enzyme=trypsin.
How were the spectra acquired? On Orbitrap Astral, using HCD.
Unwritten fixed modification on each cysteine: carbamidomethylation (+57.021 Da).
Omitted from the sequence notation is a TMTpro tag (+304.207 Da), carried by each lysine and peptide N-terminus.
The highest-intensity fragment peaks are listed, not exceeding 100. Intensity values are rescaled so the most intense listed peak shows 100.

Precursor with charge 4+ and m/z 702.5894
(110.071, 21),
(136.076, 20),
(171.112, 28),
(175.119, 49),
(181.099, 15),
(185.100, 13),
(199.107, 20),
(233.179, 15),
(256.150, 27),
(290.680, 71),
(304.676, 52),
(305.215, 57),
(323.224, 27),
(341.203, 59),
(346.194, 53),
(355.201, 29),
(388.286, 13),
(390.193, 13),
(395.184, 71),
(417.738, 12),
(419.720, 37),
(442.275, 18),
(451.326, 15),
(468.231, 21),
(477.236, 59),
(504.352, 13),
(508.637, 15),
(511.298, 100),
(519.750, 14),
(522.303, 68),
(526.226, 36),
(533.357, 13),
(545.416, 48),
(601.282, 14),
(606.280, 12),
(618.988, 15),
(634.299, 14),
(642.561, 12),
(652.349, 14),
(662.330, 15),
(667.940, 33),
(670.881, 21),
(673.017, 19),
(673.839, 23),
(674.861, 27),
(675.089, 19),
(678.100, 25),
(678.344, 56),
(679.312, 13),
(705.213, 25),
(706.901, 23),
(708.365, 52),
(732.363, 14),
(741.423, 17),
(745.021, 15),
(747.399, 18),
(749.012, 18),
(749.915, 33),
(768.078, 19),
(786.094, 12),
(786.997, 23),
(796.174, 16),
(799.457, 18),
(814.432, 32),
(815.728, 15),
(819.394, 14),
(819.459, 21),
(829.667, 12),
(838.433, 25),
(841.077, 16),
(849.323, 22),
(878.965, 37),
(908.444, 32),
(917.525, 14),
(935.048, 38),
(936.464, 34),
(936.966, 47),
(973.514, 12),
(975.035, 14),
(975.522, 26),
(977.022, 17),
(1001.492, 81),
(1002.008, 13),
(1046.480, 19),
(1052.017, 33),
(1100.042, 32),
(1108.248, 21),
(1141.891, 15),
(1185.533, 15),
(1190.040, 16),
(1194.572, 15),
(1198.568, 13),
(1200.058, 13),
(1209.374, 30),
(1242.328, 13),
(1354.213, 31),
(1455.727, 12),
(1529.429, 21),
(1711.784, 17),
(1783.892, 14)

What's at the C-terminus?
R (arginine).

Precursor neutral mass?
2806.328 Da, which is the difference m/z − 1.00728 multiplied by 4.

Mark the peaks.
110.071 [imm. H]; 136.076 [imm. Y]; 171.112 [int. PT-CO]; 175.119 [y(1)]; 181.099 [int. PT-H2O]; 199.107 [int. PT]; 256.150 [b(2)-H3PO4^2]; 304.676 [b(3)-H3PO4^2]; 305.215 [intact tag]; 355.201 [b(4)-H3PO4^2]; 395.184 [b(4)-H2O^2]; 419.720 [b(5)-H3PO4^2]; 442.275 [b(1)]; 477.236 [b(6)-H3PO4^2]; 511.298 [b(2)-H3PO4]; 522.303 [y(4)]; 526.226 [b(6)^2]; 606.280 [b(8)-H3PO4^2]; 670.881 [y(9)^2]; 678.100 [parent-H3PO4^4]; 708.365 [y(6)]; 749.915 [y(11)^2]; 814.432 [y(12)^2]; 819.394 [y(7)-H2O]; 838.433 [b(5)-H3PO4]; 878.965 [y(13)^2]; 908.444 [y(8)]; 936.464 [y(14)^2]; 936.966 [b(12)-H3PO4^2]; 1001.492 [b(13)-H3PO4^2]; 1100.042 [y(17)^2]

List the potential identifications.
HS[+79.9663]PTEDEESAKAEADAYIR
Conf.: confident

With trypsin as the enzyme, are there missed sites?
The count is 1, after K11.

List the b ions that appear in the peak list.
b1 and b6.

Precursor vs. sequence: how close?
The calculated m/z equals 702.5900; accordingly, the error equals -0.8 ppm.